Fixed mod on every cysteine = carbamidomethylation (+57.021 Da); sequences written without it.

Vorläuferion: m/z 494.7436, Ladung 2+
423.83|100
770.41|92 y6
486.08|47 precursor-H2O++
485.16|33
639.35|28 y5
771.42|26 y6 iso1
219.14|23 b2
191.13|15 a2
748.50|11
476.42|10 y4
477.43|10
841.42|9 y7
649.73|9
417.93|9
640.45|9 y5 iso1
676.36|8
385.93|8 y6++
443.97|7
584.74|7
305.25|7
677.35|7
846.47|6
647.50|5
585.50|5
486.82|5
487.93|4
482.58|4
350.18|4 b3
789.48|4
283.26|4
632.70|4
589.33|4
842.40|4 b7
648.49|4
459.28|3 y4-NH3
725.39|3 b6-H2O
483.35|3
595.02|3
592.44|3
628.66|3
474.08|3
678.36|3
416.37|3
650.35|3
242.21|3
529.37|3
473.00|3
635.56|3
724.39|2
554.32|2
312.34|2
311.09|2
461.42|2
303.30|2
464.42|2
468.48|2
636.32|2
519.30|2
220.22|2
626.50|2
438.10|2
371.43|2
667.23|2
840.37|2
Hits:
- FAMYETVK [high, 99%]
Calculated monoisotopic mass: 987.4736 Da
Precursor error: -0.9 ppm
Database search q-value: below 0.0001
Precursor neutral mass: 987.473 Da
Order not shown by the fragments: E5-V7

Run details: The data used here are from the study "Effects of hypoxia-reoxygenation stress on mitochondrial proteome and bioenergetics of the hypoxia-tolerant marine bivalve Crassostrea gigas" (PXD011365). Organism: Magallana gigas. Sample conditions: material: gill mitochondria; extract: phosphoprotein-enriched mitochondrial proteins. Protease for the digest: trypsin. Fragment tolerance: 0.5 m/z.